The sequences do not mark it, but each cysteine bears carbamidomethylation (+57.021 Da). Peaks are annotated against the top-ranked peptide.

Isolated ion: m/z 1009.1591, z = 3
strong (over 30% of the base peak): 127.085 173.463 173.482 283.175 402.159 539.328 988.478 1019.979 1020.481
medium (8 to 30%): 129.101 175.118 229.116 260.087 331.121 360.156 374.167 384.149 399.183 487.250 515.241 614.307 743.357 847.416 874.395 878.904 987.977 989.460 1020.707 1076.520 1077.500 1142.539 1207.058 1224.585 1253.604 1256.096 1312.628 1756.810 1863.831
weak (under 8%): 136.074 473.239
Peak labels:
136.07  immonium Y
175.12  y1
260.09  b3
283.18  internal PGK
331.12  b4
360.16  internal VEM
384.15  b5-H2O
402.16  b5
473.24  internal IVEM
487.25  a6
515.24  b6
539.33  y5
614.31  b7
743.36  b8
874.40  b9
878.90  y15^2+
987.98  y18-CH4SO^2+
988.48  y18-CH4SO^2+ isotope
1019.98  y18^2+
1020.48  y18^2+ isotope
1076.52  y19^2+
1253.60  y11
1256.10  y22^2+
1312.63  y23^2+
1756.81  y15
Leading candidate: SGDAAIVEMIPGKPM(ox)CVESFSTYPPLGR
Confidence: fairly confident, 90%
PTMs: oxidation on M15
Elemental formula: C132H209N33O42S3
Mass error: +5.3 ppm
Intensity explained: 64%
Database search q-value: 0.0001
Protein match: Elongation factor 1-alpha (ROHU_020751, A0A498N372)
Protein positions: 396-423
Neutral mass: 3024.455 Da
Residues whose order the peaks leave open: S1-D3, P11-K13, P14-V17, E18-Y23, P24-G27

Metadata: Source organism: Labeo rohita. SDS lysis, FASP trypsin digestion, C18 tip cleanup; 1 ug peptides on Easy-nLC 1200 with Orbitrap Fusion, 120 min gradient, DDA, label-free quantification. The sample: material: intestine tissue; treatment: vehicle (PBS injection); time: 48 hours post infection. The sample was digested using trypsin. Spectra were acquired by HCD fragmentation; the instrument was Orbitrap Fusion.